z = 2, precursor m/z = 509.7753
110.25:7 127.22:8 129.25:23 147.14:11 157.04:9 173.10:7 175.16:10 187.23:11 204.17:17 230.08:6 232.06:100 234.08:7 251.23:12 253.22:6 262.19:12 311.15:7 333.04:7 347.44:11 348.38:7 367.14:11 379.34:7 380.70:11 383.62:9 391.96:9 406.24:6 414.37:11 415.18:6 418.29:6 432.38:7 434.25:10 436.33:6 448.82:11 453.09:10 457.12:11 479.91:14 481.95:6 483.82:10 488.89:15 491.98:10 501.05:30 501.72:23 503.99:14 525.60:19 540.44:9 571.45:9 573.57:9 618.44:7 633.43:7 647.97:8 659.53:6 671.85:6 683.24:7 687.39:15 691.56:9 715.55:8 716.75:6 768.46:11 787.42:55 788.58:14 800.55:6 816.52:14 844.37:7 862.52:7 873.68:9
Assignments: 175.16 = y1; 232.06 = y2; 715.55 = y7; 862.52 = y8; 787.42 = b7; 157.04 = y1-18; 129.25 = a1; 788.58 = b7+i
Best hit: RFITGPDGR
Certainty: confident
Other contenders: none found
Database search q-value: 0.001

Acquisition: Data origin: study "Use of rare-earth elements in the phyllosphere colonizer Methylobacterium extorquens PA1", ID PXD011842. Species of origin: Methylorubrum extorquens PA1. Sample details: strain: PA1; material: bacterial cells. The proteins were cleaved with trypsin. Measured on Orbitrap Fusion (HCD). Fragments were measured at unit resolution, so match them within 0.5 m/z.